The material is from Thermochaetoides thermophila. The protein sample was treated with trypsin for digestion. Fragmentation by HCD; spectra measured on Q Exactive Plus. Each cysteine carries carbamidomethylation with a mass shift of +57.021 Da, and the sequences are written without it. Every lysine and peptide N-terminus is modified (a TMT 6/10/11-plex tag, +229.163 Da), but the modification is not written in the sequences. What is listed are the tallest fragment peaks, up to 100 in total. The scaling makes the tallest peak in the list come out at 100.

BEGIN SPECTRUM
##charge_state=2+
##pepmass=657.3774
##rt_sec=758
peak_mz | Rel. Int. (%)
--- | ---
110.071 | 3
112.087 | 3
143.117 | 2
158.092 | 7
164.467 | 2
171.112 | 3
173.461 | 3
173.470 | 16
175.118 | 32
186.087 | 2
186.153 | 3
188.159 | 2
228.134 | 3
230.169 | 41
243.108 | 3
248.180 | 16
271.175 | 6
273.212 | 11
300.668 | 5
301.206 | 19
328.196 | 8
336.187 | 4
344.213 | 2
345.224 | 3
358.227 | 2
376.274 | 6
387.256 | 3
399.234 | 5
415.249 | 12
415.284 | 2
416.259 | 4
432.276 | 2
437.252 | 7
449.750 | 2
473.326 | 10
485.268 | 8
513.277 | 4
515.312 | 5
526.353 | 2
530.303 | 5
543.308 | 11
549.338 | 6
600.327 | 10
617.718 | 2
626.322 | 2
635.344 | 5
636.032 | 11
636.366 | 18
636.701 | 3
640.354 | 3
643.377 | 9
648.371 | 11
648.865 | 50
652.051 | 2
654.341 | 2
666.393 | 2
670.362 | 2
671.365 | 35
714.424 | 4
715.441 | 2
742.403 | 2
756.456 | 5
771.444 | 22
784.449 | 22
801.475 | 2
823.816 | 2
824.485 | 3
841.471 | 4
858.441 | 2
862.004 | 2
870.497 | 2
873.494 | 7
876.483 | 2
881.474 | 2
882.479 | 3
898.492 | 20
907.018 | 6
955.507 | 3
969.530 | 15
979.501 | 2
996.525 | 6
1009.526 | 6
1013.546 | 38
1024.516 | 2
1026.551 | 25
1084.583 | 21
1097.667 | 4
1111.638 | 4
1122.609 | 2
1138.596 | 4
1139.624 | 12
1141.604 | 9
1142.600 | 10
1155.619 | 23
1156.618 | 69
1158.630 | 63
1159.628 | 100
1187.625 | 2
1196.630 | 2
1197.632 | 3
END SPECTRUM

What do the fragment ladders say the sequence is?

A precursor at m/z 657.3774 with charge 2+ means a neutral mass of 1312.740 Da.

With water plus a proton (19.018) as the starting point, the y ladder from the C-terminus reads:
y1 175.118: +156.100 = R
y3 345.224: +170.106 = possibly A + V, or G + L/I (order not shown)
y4 416.259: +71.035 = A
y5 530.303: +114.044 = N
y7 714.424: +184.121 = possibly A + L/I (order not shown)
y8 771.444: +57.020 = G
y10 1013.546: +242.102 = possibly N + Q (order not shown)
Spacing between the final y ion and MH+: 300.20 = A with the terminal +229.16

Take a proton (1.007) as the start and read the b series from the N-terminus:
b1 301.206: +300.199 = A with the terminal +229.16
b2 415.249: +114.043 = N
b3 543.308: +128.059 = Q
b4 600.327: +57.019 = G
b5 671.365: +71.038 = A
b6 784.449: +113.084 = L/I
b7 898.492: +114.043 = N
b8 969.530: +71.038 = A
b9 1026.551: +57.021 = G
b10 1139.624: +113.073 = L/I
From the end of the b ladder to the whole peptide (MH+, less water): 156.11 = R

So the match is ANQGAINAGLR, and its mass works out to 1312.741 Da. The steps do not tell L from I, so the letters chosen there are not shown by the ladders.

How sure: very high
Fragment assignments: 112.087 = imm. R-NH3, 143.117 = GL-CO internal, 158.092 = y1-NH3, 171.112 = GL internal, 175.118 = y1, 186.087 = QG internal, 228.134 = IN internal, 230.169 = tag ion, 243.108 = NQ internal, 271.175 = y2-NH3, 273.212 = a1, 301.206 = b1, 328.196 = y3-NH3, 345.224 = y3, 387.256 = a2, 399.234 = y4-NH3, 415.249 = b2, 416.259 = y4, 513.277 = y5-NH3, 515.312 = a3, 530.303 = y5, 543.308 = b3, 600.327 = b4, 648.371 = precursor-H2O^2, 648.865 = precursor-NH3^2, 654.341 = b5-NH3, 671.365 = b5, 714.424 = y7, 756.456 = a6, 771.444 = y8, 784.449 = b6, 870.497 = a7, 882.479 = y9-NH3, 898.492 = b7, 969.530 = b8, 996.525 = y10-NH3, 1009.526 = b9-NH3, 1013.546 = y10, 1026.551 = b9, 1111.638 = a10, 1122.609 = b10-NH3, 1139.624 = b10